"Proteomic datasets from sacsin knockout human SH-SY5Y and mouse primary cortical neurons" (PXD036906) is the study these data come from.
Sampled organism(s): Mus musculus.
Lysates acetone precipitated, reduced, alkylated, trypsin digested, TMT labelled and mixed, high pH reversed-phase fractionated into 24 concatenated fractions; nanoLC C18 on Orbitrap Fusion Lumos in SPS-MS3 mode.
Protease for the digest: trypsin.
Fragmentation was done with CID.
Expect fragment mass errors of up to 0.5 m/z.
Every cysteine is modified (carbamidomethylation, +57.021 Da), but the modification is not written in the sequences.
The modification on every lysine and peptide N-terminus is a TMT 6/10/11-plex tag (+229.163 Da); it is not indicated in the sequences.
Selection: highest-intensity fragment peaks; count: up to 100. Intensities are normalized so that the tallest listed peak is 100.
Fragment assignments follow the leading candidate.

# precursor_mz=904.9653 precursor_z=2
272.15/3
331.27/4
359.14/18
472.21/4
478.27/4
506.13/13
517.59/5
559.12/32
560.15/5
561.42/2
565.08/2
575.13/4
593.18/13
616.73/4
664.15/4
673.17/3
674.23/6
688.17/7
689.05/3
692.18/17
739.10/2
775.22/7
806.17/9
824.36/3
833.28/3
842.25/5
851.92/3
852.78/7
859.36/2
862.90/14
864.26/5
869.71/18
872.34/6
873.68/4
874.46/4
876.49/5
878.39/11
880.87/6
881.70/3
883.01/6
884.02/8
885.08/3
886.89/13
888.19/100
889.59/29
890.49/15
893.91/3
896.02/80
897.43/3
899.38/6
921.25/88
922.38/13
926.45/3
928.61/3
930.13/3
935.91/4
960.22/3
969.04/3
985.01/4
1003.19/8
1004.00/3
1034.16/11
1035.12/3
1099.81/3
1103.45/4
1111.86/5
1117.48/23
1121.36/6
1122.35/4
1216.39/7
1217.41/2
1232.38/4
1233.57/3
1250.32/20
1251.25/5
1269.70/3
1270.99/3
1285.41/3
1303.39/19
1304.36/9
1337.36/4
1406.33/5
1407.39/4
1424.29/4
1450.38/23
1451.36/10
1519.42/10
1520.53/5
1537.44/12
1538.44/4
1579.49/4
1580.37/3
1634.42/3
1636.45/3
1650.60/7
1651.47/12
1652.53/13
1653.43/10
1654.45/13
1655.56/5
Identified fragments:
y2 272.15
y4 472.21
y5 559.12
y6 688.17
y7 775.22
y8 888.19
y9 1003.19
y10 1117.48
y11 1216.39
y12 1303.39
y13 1450.38
b1 359.14
b2 506.13
b3 593.18
b4 692.18
b5 806.17
b6 921.25
b7 1034.16
b8 1121.36
b9 1250.32
b10 1337.36
b12 1537.44
y12-H2O 1285.41
b3-H2O 575.13
b4-H2O 674.23
b8-H2O 1103.45
b9-H2O 1232.38
b12-H2O 1519.42
a3 565.08
a4 664.15
prec-H2O^2+ 896.02
y5 13C 560.15
y6 13C 689.05
b6 13C 922.38
y9 13C 1004.00
b7 13C 1035.12
b8 13C 1122.35
y11 13C 1217.41
b9-H2O 13C 1233.57
b9 13C 1251.25
y12 13C 1304.36
y13 13C 1451.36
b12 13C 1538.44
Top hit: EFSVNDLSESSIPR
Assignment confidence: almost certain
Modifications: only the fixed ones; Chemical formula: C75[13C]4H126N19[15N]O28; Monoisotopic mass: 1807.9155 Da; Matched intensity: 65%; Backbone bonds with an ion: 11 of 13; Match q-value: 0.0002; From protein: Motile sperm domain-containing protein 2 (Mospd2, Q9CWP6); Protein positions: 74-87; Species: Mus musculus; Observed mass: 1807.916 Da; Residues whose order the peaks leave open: S11-I12, P13-R14